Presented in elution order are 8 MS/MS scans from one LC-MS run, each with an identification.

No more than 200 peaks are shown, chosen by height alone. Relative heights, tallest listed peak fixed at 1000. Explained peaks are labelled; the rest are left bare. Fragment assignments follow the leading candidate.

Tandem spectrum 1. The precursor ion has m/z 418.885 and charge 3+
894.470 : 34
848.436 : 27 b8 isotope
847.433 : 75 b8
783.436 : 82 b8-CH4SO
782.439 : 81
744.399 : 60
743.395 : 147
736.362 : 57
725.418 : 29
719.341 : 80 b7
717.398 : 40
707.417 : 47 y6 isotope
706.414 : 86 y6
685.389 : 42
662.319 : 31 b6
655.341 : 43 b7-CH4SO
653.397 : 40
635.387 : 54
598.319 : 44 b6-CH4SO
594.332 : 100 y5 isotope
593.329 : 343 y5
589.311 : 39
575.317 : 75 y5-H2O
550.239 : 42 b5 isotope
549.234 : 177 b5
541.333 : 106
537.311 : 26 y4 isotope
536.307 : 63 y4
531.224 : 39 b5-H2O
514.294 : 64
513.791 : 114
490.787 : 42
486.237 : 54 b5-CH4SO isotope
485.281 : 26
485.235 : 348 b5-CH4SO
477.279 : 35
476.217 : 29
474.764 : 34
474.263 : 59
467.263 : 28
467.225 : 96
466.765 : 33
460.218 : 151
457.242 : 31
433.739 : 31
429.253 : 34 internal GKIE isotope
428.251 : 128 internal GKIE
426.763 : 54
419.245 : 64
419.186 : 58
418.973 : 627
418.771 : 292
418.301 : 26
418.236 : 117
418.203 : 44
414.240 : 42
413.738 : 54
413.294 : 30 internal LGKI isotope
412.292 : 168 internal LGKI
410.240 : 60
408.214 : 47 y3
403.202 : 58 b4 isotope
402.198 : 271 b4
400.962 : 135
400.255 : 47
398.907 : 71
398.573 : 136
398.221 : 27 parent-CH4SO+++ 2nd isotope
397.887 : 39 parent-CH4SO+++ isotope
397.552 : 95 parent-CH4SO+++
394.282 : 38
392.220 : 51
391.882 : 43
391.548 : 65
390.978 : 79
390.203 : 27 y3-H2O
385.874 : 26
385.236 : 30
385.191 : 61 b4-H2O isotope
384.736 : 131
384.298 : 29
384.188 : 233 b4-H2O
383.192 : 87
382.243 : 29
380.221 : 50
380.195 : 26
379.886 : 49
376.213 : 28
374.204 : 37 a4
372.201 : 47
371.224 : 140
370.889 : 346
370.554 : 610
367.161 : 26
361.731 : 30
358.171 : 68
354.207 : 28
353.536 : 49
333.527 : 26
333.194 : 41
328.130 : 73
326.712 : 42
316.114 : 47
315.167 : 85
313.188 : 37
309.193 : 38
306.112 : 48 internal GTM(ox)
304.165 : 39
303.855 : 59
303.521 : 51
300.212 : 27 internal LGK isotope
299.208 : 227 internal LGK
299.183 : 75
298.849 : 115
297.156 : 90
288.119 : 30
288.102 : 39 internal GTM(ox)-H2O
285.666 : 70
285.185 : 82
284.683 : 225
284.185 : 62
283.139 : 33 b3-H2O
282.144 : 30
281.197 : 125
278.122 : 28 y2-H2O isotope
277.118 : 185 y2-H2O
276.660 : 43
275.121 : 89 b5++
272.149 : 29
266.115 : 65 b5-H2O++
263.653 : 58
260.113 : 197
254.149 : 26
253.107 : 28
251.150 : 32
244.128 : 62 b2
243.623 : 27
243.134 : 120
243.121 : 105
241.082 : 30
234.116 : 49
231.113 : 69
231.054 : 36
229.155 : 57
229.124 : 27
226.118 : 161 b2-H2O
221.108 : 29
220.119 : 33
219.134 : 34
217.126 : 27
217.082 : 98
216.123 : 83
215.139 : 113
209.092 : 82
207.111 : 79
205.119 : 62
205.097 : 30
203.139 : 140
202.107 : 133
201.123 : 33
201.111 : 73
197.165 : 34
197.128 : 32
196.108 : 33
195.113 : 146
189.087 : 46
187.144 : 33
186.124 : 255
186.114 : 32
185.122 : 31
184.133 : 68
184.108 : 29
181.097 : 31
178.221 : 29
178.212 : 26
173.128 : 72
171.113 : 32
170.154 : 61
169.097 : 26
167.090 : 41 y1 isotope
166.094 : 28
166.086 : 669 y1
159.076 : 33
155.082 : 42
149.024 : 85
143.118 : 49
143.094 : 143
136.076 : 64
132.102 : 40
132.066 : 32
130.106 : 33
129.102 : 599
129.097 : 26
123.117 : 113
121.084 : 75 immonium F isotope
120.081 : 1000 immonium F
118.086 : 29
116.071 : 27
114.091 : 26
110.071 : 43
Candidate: DKGTM(ox)LGKIEF
Estimated probability: 0.99
Intensity explained: 34%

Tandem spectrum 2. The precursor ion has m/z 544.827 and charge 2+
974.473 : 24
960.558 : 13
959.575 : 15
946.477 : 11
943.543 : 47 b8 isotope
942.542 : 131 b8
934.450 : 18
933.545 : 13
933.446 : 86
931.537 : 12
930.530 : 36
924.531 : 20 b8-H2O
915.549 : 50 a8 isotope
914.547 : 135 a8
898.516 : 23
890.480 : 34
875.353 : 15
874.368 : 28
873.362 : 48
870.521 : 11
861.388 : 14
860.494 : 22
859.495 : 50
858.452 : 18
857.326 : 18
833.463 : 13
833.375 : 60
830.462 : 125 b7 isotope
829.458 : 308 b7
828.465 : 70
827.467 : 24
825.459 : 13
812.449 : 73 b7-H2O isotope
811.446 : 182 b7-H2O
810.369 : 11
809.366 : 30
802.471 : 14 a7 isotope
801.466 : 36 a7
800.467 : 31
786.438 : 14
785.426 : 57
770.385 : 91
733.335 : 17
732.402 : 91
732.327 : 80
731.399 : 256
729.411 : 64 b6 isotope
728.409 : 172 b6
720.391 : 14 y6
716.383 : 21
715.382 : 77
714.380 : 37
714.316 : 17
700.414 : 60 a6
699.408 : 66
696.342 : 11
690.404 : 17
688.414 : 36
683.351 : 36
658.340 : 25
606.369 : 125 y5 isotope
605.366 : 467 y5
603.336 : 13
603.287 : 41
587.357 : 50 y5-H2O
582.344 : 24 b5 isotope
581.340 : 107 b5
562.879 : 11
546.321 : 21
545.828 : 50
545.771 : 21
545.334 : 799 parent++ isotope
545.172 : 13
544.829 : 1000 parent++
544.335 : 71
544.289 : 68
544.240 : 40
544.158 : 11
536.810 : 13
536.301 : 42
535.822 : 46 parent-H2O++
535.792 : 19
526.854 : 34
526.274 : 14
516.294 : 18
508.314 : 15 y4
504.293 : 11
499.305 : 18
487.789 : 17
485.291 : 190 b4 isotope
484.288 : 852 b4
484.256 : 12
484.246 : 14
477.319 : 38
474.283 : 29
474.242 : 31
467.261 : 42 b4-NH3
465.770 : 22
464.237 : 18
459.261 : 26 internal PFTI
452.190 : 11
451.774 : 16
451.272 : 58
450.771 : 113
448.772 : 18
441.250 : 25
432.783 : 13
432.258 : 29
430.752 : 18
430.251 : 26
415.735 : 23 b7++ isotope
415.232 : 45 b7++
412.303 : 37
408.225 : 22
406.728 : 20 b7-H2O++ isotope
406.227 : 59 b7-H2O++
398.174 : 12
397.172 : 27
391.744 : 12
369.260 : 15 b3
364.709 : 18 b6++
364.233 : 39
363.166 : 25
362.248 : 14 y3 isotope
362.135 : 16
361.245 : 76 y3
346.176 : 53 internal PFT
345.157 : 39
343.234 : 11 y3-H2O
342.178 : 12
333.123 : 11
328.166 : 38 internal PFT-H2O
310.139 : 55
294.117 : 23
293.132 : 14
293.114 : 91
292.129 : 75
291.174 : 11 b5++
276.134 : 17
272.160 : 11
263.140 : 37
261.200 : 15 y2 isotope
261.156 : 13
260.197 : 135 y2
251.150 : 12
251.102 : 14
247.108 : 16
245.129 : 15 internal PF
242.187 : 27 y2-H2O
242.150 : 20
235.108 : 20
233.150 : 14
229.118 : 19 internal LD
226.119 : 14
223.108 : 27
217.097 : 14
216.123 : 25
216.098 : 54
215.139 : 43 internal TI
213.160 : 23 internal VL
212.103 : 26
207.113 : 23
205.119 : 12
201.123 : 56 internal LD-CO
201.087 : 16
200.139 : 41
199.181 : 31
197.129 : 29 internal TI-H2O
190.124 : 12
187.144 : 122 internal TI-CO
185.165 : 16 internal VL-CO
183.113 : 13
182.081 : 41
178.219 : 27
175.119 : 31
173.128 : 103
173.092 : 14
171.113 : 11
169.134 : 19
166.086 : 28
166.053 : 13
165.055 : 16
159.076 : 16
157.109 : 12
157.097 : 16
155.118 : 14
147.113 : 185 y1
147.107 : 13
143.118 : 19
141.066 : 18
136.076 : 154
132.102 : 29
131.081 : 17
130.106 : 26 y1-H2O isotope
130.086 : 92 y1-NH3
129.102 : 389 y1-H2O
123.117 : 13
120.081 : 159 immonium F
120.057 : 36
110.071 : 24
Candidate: RVLDPFTIK
Estimated probability: 0.85
Could also be: RVIDPFTIK (prob. 0.10)
I/L variants: identical fragment masses.
Intensity explained: 61%
Probably mixed in: GVYSFQFNK/2 at m/z 545.27, with b2 157.097, y2 261.156, y3 408.225, y5 683.351, y6 770.385, y7 933.446

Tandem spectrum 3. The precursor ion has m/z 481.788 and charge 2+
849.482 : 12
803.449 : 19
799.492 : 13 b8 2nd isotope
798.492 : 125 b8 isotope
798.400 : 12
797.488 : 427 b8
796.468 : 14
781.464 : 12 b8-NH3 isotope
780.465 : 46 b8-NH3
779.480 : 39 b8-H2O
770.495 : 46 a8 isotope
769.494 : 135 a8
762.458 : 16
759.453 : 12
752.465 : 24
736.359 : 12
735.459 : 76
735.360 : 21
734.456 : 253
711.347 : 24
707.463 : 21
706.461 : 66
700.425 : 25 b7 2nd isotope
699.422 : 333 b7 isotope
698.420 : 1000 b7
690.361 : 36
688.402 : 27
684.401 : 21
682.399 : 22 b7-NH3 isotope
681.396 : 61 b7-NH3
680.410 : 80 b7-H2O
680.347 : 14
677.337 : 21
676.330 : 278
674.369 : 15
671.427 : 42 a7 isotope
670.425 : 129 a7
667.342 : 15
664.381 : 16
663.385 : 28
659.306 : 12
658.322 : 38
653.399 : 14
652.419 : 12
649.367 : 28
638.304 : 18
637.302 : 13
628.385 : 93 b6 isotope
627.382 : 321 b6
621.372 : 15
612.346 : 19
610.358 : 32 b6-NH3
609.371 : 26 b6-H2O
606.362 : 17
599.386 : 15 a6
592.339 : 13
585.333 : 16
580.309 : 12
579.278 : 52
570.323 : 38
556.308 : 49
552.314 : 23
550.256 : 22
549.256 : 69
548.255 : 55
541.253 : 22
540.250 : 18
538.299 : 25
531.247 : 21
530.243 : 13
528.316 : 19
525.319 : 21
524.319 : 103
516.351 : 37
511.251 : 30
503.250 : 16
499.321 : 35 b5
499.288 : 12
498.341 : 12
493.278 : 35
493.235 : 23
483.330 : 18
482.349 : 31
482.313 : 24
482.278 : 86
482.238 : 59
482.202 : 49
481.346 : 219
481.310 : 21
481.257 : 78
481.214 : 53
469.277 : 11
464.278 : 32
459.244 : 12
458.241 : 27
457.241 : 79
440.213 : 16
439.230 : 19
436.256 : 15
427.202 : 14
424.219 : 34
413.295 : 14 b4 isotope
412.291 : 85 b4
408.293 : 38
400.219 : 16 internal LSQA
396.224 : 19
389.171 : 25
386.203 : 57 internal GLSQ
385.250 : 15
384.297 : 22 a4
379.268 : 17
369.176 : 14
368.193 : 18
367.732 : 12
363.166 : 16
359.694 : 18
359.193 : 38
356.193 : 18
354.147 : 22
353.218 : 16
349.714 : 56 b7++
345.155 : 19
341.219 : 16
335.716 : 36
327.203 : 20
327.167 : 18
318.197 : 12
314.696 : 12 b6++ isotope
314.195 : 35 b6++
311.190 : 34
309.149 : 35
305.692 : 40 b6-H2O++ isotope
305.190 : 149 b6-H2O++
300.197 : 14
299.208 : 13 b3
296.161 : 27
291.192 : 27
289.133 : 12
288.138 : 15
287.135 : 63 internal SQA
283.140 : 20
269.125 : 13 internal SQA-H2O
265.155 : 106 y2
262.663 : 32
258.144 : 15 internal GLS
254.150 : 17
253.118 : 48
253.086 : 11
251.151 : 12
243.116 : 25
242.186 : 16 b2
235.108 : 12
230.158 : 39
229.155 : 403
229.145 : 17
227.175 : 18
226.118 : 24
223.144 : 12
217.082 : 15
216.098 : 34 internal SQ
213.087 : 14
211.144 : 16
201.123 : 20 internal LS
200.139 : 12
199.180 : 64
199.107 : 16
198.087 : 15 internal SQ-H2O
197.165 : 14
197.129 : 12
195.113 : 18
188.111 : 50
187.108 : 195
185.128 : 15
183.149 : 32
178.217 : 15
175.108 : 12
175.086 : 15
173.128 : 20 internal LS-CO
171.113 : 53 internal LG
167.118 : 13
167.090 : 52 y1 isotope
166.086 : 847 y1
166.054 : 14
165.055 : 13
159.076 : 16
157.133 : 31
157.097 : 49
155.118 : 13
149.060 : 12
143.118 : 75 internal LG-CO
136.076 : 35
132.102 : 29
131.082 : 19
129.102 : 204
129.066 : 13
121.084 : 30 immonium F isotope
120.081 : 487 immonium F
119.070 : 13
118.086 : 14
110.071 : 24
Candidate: KLGLSQAVF
Estimated probability: 0.99
Intensity explained: 51%
Probably mixed in: GVMPPTQSF/2 at m/z 482.23, with b2 157.097, y2 253.118, b3 288.138, y5 579.278, y6 676.330, b7 711.347

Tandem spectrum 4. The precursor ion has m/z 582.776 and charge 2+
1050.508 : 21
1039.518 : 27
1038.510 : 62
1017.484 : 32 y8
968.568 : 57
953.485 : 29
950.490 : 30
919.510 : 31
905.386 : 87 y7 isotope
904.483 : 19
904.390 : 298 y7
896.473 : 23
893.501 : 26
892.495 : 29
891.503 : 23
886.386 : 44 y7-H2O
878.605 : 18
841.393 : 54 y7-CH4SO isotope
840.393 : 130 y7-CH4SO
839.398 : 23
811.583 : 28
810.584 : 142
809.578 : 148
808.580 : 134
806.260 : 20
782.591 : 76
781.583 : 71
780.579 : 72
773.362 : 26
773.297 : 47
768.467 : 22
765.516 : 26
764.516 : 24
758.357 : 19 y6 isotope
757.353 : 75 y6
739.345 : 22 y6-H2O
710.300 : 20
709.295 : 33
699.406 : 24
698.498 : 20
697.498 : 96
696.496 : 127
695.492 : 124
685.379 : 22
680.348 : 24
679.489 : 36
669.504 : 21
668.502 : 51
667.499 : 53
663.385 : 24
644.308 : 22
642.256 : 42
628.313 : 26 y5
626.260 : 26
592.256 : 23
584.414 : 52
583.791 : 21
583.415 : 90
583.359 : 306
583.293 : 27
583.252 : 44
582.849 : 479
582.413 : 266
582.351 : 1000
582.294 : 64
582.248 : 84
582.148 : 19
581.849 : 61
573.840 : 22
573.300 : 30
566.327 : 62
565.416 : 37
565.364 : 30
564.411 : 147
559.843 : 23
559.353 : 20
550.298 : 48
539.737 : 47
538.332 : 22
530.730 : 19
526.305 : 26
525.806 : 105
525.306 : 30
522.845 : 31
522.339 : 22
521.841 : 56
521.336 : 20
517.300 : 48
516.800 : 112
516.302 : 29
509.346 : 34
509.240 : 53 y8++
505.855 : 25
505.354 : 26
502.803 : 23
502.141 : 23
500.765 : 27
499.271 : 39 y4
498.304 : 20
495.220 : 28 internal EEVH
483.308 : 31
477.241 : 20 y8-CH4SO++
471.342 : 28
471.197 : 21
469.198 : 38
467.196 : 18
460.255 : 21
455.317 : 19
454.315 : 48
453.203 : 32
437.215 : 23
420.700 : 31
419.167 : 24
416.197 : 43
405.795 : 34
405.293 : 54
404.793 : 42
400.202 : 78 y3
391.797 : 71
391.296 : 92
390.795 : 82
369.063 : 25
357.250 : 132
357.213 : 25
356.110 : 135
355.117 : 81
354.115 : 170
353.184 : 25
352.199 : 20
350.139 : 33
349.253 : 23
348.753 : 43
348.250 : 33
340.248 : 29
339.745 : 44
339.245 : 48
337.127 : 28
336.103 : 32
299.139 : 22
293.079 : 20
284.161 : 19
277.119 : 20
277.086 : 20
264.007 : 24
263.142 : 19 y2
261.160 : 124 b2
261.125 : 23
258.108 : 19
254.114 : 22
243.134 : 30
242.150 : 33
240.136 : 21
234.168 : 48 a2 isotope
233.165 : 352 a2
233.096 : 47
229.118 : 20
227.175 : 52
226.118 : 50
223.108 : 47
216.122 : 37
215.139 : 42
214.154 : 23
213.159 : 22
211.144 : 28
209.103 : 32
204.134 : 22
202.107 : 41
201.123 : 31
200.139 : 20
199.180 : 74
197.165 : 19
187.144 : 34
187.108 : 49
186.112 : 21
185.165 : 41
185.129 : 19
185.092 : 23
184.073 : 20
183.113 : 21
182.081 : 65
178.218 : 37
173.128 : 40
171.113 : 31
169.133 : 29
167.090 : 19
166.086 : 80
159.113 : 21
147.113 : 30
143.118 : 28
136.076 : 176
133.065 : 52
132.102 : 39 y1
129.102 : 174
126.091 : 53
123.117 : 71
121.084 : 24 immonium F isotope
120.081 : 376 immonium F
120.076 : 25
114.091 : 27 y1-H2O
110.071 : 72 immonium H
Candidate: FLM(ox)EEVHMI
Estimated probability: 0.99
Intensity explained: 18%

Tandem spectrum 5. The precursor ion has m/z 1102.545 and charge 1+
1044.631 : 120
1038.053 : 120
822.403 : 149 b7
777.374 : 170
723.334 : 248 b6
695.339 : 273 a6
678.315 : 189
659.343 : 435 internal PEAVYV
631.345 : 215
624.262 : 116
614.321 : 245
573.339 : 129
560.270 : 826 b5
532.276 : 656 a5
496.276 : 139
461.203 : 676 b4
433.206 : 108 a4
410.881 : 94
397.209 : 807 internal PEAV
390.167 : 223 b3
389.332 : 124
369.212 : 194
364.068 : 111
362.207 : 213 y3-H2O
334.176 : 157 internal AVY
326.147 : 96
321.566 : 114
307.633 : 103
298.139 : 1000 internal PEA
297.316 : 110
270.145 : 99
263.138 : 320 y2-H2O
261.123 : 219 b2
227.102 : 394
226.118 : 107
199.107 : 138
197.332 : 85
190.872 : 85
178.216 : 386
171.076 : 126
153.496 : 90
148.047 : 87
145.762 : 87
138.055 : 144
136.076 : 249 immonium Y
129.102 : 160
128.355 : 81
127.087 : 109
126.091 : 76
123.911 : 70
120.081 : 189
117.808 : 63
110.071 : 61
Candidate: YPEAVYVVY
Estimated probability: 0.98
Intensity explained: 57%

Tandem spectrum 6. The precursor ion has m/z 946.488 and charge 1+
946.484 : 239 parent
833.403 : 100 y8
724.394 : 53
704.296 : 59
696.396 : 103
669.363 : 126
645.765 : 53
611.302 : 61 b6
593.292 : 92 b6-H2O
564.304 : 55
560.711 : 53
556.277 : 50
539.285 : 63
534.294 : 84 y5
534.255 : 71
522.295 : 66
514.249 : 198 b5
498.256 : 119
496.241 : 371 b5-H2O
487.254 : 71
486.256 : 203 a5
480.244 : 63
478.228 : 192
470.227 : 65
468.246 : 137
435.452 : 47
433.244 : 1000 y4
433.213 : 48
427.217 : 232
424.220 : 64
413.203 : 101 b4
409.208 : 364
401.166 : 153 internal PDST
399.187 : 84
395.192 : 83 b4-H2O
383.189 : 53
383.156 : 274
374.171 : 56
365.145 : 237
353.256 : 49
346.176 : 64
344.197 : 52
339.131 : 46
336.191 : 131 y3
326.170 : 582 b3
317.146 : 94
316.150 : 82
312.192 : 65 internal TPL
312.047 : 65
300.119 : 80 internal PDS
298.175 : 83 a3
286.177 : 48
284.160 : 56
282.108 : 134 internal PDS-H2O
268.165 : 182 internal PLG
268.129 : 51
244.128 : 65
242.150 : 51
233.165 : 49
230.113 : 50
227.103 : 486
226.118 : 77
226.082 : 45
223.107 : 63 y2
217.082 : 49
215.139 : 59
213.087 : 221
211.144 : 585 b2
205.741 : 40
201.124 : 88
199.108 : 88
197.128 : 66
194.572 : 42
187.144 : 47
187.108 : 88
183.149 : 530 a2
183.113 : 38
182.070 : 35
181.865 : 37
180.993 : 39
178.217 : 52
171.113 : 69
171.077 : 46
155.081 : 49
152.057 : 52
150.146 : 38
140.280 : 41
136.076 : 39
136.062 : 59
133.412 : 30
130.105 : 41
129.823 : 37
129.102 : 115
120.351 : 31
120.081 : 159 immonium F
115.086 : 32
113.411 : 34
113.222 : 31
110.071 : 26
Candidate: LPDSTPLGF
Estimated probability: 0.99
Intensity explained: 47%

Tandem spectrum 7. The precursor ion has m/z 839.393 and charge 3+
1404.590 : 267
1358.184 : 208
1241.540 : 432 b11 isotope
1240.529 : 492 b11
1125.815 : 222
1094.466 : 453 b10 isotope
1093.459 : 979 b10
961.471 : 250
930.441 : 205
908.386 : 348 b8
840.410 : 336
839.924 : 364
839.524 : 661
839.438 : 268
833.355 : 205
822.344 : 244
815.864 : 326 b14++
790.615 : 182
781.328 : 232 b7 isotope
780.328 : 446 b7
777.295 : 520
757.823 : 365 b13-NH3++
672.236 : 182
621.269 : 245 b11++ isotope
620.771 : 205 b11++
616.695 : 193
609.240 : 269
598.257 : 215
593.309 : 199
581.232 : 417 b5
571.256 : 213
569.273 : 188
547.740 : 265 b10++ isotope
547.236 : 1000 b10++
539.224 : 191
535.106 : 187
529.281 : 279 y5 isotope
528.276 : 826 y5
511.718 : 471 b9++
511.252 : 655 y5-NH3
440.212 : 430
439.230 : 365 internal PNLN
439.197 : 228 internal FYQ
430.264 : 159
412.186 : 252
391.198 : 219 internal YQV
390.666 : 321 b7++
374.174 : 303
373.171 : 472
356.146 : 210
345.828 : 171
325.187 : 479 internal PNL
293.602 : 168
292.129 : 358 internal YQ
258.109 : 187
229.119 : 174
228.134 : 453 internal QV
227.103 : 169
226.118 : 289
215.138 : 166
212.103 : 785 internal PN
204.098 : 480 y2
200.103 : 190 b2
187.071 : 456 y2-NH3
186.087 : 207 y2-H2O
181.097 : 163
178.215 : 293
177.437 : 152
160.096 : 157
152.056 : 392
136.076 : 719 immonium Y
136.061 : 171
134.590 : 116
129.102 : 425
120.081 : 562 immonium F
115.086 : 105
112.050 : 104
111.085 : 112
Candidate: AQHDEAQQNAFYQVLNMPNLNA
Estimated probability: 0.90
Intensity explained: 56%

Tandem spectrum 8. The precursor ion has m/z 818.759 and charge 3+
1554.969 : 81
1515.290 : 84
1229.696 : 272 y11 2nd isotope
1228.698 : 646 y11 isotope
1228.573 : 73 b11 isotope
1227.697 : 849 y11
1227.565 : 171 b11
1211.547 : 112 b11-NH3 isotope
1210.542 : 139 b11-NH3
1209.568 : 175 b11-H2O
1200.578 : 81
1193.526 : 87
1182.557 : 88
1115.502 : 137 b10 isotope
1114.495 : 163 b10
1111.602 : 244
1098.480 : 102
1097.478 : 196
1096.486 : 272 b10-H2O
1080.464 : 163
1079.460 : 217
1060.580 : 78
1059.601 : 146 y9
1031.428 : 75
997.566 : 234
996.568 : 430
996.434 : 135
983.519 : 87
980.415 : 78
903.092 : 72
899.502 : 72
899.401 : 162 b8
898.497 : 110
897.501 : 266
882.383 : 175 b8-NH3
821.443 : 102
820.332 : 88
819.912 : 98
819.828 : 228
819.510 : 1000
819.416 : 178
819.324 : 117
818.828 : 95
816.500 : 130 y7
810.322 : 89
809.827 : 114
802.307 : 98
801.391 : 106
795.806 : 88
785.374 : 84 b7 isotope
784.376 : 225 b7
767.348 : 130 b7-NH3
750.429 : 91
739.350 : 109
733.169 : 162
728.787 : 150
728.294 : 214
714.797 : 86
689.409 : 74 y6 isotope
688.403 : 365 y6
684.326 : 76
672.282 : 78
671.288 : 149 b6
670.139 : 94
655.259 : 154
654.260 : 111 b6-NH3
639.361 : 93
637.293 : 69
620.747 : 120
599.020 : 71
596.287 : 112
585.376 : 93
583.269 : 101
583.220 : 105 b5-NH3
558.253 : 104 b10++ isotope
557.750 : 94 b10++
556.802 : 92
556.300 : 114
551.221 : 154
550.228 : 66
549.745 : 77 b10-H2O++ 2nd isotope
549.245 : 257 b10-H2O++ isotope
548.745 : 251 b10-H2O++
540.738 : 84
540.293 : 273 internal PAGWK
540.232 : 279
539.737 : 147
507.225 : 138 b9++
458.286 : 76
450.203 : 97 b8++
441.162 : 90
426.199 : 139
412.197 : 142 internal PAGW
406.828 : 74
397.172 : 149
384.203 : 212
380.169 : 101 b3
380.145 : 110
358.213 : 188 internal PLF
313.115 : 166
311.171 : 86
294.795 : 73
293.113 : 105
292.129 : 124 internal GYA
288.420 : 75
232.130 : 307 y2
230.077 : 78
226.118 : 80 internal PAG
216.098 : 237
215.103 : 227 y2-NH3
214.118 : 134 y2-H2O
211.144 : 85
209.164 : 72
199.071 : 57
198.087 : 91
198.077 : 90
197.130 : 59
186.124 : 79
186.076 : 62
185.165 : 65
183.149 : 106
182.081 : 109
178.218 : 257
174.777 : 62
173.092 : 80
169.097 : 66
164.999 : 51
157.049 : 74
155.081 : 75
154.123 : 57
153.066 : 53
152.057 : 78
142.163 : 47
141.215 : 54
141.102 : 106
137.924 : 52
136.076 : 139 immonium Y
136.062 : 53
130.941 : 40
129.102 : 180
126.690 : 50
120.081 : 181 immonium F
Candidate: QNHGYALDNTLPAGWKPLFVNV
Estimated probability: 0.99
Intensity explained: 39%

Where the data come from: The material is from Homo sapiens. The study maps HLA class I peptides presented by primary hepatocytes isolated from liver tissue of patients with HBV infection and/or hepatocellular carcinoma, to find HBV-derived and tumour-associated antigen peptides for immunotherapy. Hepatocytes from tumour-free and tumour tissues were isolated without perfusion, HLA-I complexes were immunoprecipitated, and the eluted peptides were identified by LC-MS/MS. The sample: extract: HLA-I bound peptides (immunoprecipitation). The samples were not digested with a protease. Fragmentation: HCD; instrument: Orbitrap Fusion Lumos.